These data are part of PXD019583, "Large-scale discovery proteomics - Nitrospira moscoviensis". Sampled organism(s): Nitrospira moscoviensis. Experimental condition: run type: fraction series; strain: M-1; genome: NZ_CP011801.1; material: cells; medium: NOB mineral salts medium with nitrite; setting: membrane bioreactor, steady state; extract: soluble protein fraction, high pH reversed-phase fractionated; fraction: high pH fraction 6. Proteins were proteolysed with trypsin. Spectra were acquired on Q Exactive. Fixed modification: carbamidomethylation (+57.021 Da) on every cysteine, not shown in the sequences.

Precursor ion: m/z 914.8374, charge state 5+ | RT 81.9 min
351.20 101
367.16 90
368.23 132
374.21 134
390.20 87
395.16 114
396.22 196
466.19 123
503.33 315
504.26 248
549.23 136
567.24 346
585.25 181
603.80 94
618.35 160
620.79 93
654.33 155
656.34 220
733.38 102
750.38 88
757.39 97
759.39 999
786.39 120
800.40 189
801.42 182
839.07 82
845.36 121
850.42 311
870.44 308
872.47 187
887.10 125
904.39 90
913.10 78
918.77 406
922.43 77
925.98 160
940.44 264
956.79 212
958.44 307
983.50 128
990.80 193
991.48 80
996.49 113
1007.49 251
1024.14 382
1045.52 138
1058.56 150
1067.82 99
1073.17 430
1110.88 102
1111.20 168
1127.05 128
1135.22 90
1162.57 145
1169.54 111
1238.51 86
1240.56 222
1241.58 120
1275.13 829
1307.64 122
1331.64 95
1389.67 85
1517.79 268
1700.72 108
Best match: EGPEATPYLPNAIFTTNPYCRPDDYGIPITAQHHDDKTVR, 90%
Modifications: only the fixed ones
Formula: C202H301N55O65S
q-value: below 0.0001
Precursor neutral mass: 4569.151 Da
Order taken from the database: E1-T6, P7-Y8, P10-N11, P18-D23, Y25-I27, P28-I29, A31-Q32, K37-R40
Fragment assignments: 759.39 (y(13)^2), 1073.17 (y(27)^3), 918.77 (y(23)^3), 1024.14 (y(26)^3), 567.24 (b(6)-H2O), 503.33 (y(4)), 870.44 (y(7)), 958.44 (b(9)), 1517.79 (y(13)), 940.44 (b(9)-H2O), 1007.49 (y(8)), 504.26 (y(8)^2), 1240.56 (b(12)), 656.34 (int. PYLPNA), 956.79 (y(24)^3), 396.22 (int. LPNA), 585.25 (b(6)), 618.35 (y(5)), 925.98 (y(16)^2), 654.33 (y(11)^2), 374.21 (int. PYL), 983.50 (y(17)^2), 466.19 (b(5)-H2O), 1307.64 (y(11)), 845.36 (b(8)), 395.16 (b(4)-H2O), 1169.54 (b(11)), 733.38 (y(6)), 1110.88 (y(28)^3), 603.80 (y(10)^2), 750.38 (y(13)-H2O^2)